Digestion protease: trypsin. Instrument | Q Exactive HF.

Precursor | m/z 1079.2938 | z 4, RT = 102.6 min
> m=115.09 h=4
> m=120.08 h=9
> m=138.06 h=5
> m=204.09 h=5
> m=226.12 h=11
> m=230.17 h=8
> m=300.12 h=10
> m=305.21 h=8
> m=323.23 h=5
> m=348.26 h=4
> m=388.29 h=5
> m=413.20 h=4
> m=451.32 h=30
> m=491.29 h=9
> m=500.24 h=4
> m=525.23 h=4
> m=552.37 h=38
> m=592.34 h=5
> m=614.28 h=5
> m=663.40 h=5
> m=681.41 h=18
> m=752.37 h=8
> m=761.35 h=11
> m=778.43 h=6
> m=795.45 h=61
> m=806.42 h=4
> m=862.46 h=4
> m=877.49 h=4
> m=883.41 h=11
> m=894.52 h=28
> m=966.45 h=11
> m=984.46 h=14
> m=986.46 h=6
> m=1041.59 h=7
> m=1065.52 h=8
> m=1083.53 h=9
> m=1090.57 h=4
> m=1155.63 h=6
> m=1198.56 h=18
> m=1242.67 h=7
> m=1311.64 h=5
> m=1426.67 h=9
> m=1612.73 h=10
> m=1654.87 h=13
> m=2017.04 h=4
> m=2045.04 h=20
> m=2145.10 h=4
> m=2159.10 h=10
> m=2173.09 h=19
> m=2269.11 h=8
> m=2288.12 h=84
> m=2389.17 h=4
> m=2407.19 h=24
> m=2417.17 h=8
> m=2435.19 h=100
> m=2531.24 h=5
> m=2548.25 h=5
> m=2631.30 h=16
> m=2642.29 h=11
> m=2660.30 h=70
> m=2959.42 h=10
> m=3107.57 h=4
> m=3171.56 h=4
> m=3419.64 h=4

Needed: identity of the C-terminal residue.
Lysine, i.e. K.

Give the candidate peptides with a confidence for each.
1) (tmtpro)-WTC(cam)MTVDLDADK(tmtpro)QDFPQPSDLSNFVNETK(tmtpro) [near certain]

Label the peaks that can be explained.
- imm F, 120.08
- internal-PQ, 226.12
- internal-PSD, 300.12
- cleaved tag, 305.21
- internal-PSDL, 413.20
- y1, 451.32
- b1, 491.29
- internal-PSDLS, 500.24
- internal-PQPSD, 525.23
- y2, 552.37
- b2, 592.34
- internal-PSDLSN, 614.28
- y3-18, 663.40
- y3, 681.41
- b3, 752.37
- y4-17, 778.43
- y4, 795.45
- y5-17, 877.49
- b4, 883.41
- y5, 894.52
- b5-18, 966.45
- b5, 984.46
- y6, 1041.59
- b6-18, 1065.52
- b6, 1083.53
- y7, 1155.63
- b7, 1198.56
- y8, 1242.67
- b8, 1311.64
- b9, 1426.67
- b11, 1612.73
- y12, 1654.87
- a12, 2017.04
- b12, 2045.04
- a13, 2145.10
- b13, 2173.09
- b14, 2288.12
- a15, 2407.19
- b15-18, 2417.17
- b15, 2435.19
- b17-18, 2642.29
- b17, 2660.30
- b20, 2959.42

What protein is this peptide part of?
Transforming, acidic coiled-coil containing protein 2 (Tacc2, A0A0G2K598), residues 2376 to 2404.

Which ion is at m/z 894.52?
Peak m/z 894.52 -> y5: the last 5 residues (VNETK), charge 1+.

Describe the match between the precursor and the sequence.
Using the theoretical m/z of 1079.2933, one obtains an error of +0.4 ppm.